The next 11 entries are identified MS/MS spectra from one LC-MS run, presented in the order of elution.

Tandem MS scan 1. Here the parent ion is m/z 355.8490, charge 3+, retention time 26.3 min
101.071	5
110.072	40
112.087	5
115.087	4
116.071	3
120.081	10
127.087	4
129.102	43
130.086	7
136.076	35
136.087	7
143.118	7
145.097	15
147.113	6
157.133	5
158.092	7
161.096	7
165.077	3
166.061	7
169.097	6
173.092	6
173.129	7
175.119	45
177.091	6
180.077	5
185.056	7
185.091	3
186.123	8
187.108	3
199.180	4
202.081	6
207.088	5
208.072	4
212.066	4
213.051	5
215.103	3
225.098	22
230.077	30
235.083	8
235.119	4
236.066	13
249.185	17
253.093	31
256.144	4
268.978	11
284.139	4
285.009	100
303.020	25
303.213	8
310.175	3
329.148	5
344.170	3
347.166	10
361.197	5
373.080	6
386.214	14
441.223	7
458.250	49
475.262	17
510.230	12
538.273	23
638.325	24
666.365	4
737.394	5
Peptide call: VDNVYGDRK
How sure: fairly high, 90%
Elemental formula: C45H72N14O16
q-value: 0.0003
What each peak is: y1 +K 147.113, y2 +R 303.213, y4 +GD 475.262, y5 +Y 638.325, y6 +V 737.394, b2 +VD 215.103, b3 +N 329.148, y1-H2O 129.102, y1-NH3 130.086, a2 187.108, R-NH3 immonium 112.087, Y immonium 136.076

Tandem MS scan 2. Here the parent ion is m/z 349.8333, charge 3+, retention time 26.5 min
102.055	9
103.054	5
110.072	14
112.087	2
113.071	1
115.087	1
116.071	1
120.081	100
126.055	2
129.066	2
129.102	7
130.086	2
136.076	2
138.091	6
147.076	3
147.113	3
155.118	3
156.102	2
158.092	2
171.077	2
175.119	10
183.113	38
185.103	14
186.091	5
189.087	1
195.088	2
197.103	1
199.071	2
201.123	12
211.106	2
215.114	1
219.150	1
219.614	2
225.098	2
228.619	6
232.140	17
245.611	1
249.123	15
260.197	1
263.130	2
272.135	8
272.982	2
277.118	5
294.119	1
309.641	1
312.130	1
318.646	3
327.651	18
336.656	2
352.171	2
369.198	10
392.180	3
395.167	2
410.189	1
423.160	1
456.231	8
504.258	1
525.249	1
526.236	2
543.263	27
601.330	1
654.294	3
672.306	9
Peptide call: EVFESSHGR
How sure: high, 99%
Elemental formula: C44H66N14O16
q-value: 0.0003
Protein's organism: Arabidopsis thaliana
What each peak is: y1 +R 175.119, y2 +G 232.140, y3 +H 369.198, y3^2+ 185.103, y4 +S 456.231, y4^2+ 228.619, y5 +S 543.263, y5^2+ 272.135, y6 +E 672.306, y6^2+ 336.656, y7^2+ +F 410.189, y1-NH3 158.092, y2-NH3 215.114, y3-NH3 352.171, y4-H2O^2+ 219.614, y5-H2O 525.249, y5-NH3 526.236, y5-H2O^2+ 263.130, y6-H2O 654.294, y6-H2O^2+ 327.651, b2-H2O 211.106, a1 102.055, a2 201.123, int(HG) 195.088, int(SH-CO) 197.103, int(SH) 225.098, int(FE-CO) 249.123, int(FE) 277.118, int(SSH-H2O) 294.119, int(SSH) 312.130, H immonium 110.072, R-NH3 immonium 112.087, F immonium 120.081

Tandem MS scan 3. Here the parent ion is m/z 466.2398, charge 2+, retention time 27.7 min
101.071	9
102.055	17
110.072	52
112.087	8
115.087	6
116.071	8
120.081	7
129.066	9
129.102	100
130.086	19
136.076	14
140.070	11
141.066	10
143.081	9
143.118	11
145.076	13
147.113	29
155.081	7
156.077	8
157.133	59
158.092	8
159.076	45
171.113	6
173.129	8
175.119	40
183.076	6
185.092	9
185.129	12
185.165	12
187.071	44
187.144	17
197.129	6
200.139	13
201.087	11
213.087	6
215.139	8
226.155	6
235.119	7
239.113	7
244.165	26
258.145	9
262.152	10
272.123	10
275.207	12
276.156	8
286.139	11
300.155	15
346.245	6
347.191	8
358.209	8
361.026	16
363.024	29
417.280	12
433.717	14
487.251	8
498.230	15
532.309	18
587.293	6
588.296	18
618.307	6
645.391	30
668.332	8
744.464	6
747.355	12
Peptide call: AIEAAEAEK
How sure: high, 98%
Elemental formula: C39H66N10O16
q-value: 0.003
What each peak is: y1 +K 147.113, y2 +E 276.156, y3 +A 347.191, y6 +AAE 618.307, y7 +E 747.355, b2 +AI 185.129, y1-H2O 129.102, y1-NH3 130.086, y2-H2O 258.145, a2 157.133, E immonium 102.055

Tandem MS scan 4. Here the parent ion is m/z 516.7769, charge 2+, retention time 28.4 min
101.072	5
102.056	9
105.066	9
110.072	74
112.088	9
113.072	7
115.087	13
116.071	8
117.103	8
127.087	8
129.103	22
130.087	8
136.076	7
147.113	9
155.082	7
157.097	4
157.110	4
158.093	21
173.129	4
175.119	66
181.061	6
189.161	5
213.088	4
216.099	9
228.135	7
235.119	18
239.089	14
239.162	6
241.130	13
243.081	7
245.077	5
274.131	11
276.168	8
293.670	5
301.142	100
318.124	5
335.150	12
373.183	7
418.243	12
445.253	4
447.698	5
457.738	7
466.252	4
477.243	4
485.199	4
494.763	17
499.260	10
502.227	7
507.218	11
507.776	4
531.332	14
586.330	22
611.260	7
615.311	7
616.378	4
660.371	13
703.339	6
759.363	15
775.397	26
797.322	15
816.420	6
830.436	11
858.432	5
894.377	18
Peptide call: TRDEISGVR
How sure: high, 99%
Elemental formula: C41H73N15O16
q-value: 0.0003
What each peak is: y1 +R 175.119, y4 +SGV 418.243, y6 +EI 660.371, y7 +D 775.397, y8^2+ +R 466.252, b3 +TRD 373.183, b4 +E 502.227, b5 +I 615.311, b7 +SG 759.363, b8 +V 858.432, y1-H2O 157.110, y1-NH3 158.093, y8-NH3^2+ 457.738, b2-NH3 241.130, b4-NH3 485.199, a8 830.436, p-H2O^2+ 507.776, E immonium 102.056, R-NH3 immonium 112.088

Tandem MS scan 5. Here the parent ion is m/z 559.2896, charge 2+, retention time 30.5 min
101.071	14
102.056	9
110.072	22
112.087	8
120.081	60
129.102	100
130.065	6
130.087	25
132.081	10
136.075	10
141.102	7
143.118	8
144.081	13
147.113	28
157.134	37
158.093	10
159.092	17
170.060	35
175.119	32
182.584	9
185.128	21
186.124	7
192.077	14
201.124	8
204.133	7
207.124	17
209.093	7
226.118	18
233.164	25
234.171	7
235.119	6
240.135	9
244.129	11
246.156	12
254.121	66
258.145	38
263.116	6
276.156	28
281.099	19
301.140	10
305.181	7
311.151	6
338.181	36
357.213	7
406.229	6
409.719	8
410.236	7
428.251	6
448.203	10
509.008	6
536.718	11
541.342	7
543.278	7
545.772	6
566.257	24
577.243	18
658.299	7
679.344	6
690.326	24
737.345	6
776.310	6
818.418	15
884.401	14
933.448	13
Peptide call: LADKLEGDEK
How sure: high, 99%
Elemental formula: C47H80N12O19
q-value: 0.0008
What each peak is: y1 +K 147.113, y2 +E 276.156, y4 +GD 448.203, y5 +E 577.243, y6 +L 690.326, y7 +K 818.418, y7^2+ 409.719, y8 +D 933.448, b2 +LA 185.128, b4 +DK 428.251, b5 +L 541.342, y1-H2O 129.102, y1-NH3 130.087, y2-H2O 258.145, b4-H2O 410.236, a2 157.134, int(DKL) 357.213, E immonium 102.056

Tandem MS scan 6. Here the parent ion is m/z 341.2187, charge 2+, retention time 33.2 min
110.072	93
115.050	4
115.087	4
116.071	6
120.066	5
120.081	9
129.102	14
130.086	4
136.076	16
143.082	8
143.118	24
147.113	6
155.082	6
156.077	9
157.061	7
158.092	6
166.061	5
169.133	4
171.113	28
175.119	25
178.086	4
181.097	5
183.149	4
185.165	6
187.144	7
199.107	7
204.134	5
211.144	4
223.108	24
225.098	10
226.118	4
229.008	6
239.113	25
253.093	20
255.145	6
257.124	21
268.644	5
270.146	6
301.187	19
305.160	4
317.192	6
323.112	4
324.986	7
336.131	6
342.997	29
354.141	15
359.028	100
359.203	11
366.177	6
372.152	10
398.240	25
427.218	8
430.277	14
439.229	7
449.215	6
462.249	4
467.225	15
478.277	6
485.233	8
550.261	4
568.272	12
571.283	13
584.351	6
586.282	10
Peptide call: AVIPPGK
How sure: fairly high, 90%
Elemental formula: C32H56N8O8
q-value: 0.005
What each peak is: y1 +K 147.113, y2 +G 204.134, y3 +P 301.187, y4 +P 398.240, b2 +AV 171.113, y1-H2O 129.102, y1-NH3 130.086, a2 143.118

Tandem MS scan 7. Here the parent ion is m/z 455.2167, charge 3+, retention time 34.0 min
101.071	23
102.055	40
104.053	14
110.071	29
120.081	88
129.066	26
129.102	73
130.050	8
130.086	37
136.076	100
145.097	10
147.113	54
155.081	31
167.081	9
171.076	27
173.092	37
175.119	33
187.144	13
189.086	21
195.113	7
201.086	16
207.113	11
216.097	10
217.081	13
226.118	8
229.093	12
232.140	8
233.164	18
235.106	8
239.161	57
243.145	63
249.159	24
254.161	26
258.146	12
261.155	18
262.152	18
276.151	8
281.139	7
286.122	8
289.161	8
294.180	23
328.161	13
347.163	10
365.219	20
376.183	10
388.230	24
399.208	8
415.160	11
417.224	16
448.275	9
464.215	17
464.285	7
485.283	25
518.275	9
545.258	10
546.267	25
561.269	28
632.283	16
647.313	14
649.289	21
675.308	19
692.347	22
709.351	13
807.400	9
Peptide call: RPYEEQPGMEK
How sure: high, 99%
Elemental formula: C58H90N16O20S
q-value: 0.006
What each peak is: y1 +K 147.113, y4 +GME 464.215, y5 +P 561.269, y5^2+ 281.139, b2 +RP 254.161, b3 +Y 417.224, b4 +E 546.267, b5 +E 675.308, y1-H2O 129.102, y1-NH3 130.086, y2-H2O 258.146, a4 518.275, a5 647.313, int(PGM) 286.122, Q immonium 101.071, E immonium 102.055, M immonium 104.053, Y immonium 136.076

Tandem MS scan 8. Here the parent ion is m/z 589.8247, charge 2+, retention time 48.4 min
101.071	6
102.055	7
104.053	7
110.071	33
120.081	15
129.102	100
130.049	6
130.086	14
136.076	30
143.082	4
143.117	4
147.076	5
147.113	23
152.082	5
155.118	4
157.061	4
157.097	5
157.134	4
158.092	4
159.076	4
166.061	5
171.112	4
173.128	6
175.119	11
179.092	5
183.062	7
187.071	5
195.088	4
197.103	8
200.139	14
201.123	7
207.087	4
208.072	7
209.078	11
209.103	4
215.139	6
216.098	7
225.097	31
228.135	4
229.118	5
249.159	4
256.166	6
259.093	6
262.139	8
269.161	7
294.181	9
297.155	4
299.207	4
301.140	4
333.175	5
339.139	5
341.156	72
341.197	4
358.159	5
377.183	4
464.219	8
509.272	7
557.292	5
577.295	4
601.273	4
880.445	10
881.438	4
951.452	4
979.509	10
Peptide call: AKVEEISQFK
How sure: high, 99%
Elemental formula: C53H87N13O17
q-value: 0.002
Protein's organism: Arabidopsis thaliana
What each peak is: y1 +K 147.113, y2 +F 294.181, y4 +SQ 509.272, y7 +EEI 880.445, y8 +V 979.509, b2 +AK 200.139, b3 +V 299.207, b5 +EE 557.292, y1-H2O 129.102, y1-NH3 130.086, Q immonium 101.071, E immonium 102.055, F immonium 120.081

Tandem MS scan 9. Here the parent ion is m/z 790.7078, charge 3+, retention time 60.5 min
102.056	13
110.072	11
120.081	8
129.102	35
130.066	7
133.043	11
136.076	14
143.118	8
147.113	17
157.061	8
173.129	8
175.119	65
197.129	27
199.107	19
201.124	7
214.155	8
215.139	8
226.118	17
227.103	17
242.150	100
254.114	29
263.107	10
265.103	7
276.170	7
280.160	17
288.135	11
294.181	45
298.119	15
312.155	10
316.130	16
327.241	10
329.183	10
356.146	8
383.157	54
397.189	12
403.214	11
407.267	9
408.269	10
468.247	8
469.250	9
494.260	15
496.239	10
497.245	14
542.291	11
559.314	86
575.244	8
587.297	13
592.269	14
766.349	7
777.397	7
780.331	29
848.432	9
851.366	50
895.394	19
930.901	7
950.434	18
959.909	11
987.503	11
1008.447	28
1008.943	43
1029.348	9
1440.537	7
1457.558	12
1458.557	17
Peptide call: AGLLPEEENEDADQGKDPMRR
How sure: fairly high, 90%
Elemental formula: C96H156N30O38S
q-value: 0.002
What each peak is: y1 +R 175.119, y4 +PMR 559.314, y4^2+ 280.160, y8 987.503, y8^2+ 494.260, y10^2+ +AD 587.297, y13^2+ +NED 766.349, y15^2+ +EE 895.394, y16^2+ +E 959.909, y17^2+ +P 1008.447, b3 +AGL 242.150, y4-NH3 542.291, a3 214.155, int(PEE) 356.146, E immonium 102.056, y17^2+ iso1 1008.943

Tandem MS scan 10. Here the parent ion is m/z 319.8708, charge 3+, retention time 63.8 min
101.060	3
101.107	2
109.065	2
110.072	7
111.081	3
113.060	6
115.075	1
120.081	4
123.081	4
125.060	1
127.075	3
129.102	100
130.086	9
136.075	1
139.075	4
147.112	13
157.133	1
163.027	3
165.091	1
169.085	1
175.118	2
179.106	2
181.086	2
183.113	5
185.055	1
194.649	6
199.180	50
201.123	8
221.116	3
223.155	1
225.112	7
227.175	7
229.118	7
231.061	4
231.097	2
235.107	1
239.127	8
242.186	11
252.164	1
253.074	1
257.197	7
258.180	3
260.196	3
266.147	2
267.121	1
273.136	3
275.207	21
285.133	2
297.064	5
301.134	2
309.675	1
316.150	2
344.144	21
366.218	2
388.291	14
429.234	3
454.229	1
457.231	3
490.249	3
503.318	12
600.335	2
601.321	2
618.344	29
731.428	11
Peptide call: LLLDDLKK
How sure: high, 99%
Elemental formula: C44H80N10O13
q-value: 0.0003
What each peak is: y1 +K 147.112, y2 +K 275.207, y3 +L 388.291, y3^2+ 194.649, y4 +D 503.318, y4^2+ 252.164, y5 +D 618.344, y5^2+ 309.675, y6 +L 731.428, y6^2+ 366.218, b2 +LL 227.175, y1-H2O 129.102, y1-NH3 130.086, y2-H2O 257.197, y2-NH3 258.180, y5-H2O 600.335, y5-NH3 601.321, a2 199.180, int(LD-CO) 201.123, int(LD) 229.118, int(DD) 231.061, int(LK) 242.186, int(LDD) 344.144, int(LLDD) 457.231, K immonium 101.107

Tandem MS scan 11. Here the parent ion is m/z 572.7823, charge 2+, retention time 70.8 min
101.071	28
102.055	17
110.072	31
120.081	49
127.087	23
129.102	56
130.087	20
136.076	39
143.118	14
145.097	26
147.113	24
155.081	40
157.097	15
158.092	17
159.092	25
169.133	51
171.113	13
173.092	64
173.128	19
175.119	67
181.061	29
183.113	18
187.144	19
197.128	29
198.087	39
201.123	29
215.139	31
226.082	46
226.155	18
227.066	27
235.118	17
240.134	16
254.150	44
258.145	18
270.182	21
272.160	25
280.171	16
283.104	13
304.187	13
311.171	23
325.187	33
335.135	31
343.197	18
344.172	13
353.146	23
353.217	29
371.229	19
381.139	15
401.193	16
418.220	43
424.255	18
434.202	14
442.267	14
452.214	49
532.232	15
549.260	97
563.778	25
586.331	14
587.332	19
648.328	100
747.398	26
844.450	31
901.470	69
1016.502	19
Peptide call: QDGPVVMGWR
How sure: high, 99%
Elemental formula: C50H77N15O14S
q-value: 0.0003
Protein's organism: Arabidopsis thaliana
What each peak is: y1 +R 175.119, y3 +GW 418.220, y4 +M 549.260, y5 +V 648.328, y6 +V 747.398, y7 +P 844.450, y8 +G 901.470, y9 +D 1016.502, y1-NH3 158.092, y2-NH3 344.172, y3-NH3 401.193, y4-NH3 532.232, b2-H2O 226.082, b2-NH3 227.066, b3-H2O 283.104, b4-NH3 381.139, a1 101.071, p-H2O^2+ 563.778, int(GPV) 254.150, int(GPVV) 353.217, W immonium 159.092

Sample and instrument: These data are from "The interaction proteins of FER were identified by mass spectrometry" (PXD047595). Organism of origin: Arabidopsis thaliana. Sample conditions: genotype: FER-GFP transgenic; treatment: FER-GFP pull-down. Proteolysis: trypsin. For these measurements the instrument was Q Exactive Plus and fragmentation was done by HCD.